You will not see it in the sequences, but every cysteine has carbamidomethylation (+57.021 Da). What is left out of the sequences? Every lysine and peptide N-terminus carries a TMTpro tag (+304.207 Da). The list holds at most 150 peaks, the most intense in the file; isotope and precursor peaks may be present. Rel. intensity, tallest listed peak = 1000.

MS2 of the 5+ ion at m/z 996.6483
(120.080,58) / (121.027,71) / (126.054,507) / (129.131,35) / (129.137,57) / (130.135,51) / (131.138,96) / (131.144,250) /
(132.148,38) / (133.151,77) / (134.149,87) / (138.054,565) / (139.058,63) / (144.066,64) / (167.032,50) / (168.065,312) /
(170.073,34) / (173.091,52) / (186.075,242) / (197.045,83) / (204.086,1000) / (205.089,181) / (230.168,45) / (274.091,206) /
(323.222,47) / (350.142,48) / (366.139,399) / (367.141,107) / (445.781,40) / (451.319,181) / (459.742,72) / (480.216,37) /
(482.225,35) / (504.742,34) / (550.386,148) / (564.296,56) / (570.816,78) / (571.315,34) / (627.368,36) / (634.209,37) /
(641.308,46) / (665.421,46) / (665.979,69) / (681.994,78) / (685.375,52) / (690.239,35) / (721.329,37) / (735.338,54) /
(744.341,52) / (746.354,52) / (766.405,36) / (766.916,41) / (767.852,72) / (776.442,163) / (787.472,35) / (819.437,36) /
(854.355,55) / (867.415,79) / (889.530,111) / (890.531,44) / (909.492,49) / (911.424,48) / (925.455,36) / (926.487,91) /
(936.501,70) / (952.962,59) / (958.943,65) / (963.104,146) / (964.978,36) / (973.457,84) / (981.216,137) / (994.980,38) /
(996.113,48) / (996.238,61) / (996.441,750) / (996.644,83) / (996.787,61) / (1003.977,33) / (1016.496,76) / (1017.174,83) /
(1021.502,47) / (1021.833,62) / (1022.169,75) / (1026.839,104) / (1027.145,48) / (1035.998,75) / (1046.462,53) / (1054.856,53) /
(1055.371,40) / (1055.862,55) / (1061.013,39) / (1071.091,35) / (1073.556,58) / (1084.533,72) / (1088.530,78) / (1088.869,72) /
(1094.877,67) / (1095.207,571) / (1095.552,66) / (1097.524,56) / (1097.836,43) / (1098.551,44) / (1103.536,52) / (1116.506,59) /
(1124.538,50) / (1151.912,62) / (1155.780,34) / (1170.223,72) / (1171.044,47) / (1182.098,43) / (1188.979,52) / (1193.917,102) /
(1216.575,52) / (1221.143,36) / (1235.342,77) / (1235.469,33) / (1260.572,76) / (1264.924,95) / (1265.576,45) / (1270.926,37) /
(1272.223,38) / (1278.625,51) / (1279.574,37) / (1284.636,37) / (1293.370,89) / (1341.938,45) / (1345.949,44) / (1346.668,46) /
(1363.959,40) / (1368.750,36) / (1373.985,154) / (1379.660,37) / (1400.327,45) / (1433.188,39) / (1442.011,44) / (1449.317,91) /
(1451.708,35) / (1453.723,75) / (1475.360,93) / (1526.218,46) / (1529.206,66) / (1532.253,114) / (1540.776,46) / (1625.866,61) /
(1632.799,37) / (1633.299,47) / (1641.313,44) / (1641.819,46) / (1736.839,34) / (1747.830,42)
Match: DGSIVIHNLDYSDNGTFTCDVK carrying about 1899 Da of N-glycan of unsettled composition, taking the precursor as the M+2 isotope peak
How sure: good, 90%
Other candidates: none in contention
Ions assigned:
120.080  immonium F
129.131  reporter
129.137  reporter
130.135  reporter
131.138  reporter
131.144  reporter
132.148  reporter
133.151  reporter
134.149  reporter
138.054  ox HexNAc fragment
139.058  ox HexNAc fragment isotope
144.066  ox HexNAc fragment
168.065  ox HexNAc-2H2O
186.075  ox HexNAc-H2O
204.086  ox HexNAc
205.089  ox HexNAc isotope
366.139  ox HexHexNAc
367.141  ox HexHexNAc isotope
451.319  y1
480.216  int(HNLD)
550.386  y2
564.296  b3
570.816  b8++
571.315  b8++ isotope
665.421  y3
776.442  b5
889.530  b6
890.531  b6 isotope
926.487  y5
952.962  b15++
994.980  b16-NH3++
1026.839  Y0+++
1073.556  y6
1641.313  Y1++
1641.819  Y1++ isotope

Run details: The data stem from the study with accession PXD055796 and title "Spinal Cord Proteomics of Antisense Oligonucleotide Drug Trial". Source species: Homo sapiens. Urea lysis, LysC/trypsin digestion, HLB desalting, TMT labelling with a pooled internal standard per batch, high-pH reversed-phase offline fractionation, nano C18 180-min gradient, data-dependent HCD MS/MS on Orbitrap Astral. Conditions of this sample: run type: fraction series; material: spinal cord tissue; extract: high-pH reversed-phase peptide fraction; fraction: 57. Proteins were digested with trypsin. Acquisition details: instrument Orbitrap Astral, fragmentation HCD.